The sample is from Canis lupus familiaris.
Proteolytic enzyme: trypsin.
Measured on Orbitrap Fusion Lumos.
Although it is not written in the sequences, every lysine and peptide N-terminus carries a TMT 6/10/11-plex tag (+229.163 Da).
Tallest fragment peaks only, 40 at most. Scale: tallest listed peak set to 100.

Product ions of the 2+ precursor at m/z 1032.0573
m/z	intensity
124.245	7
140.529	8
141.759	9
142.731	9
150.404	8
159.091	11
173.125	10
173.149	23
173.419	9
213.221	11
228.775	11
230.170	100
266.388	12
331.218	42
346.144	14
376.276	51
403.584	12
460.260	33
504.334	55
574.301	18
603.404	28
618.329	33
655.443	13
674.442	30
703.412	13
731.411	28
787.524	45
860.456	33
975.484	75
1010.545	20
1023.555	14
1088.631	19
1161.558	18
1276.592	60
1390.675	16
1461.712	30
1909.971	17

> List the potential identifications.
TEGTLEDWDIAVQK (firm)

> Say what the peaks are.
mz,ion
230.17,whole tag
975.48,b7
1276.59,b9
504.33,y2
376.28,y1
787.52,y5
331.22,b1
618.33,b4
860.46,b6
460.26,b2
674.44,y4
603.40,y3
731.41,b5
1088.63,y7
1161.56,b8
159.09,W immonium

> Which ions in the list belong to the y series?
y1, y2, y3, y4, y5 and y7.

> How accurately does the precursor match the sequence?
The mass error is +0.6 ppm, as the calculated m/z is 1032.0567.

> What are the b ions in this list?
b1, b2, b4, b5, b6, b7, b8 and b9.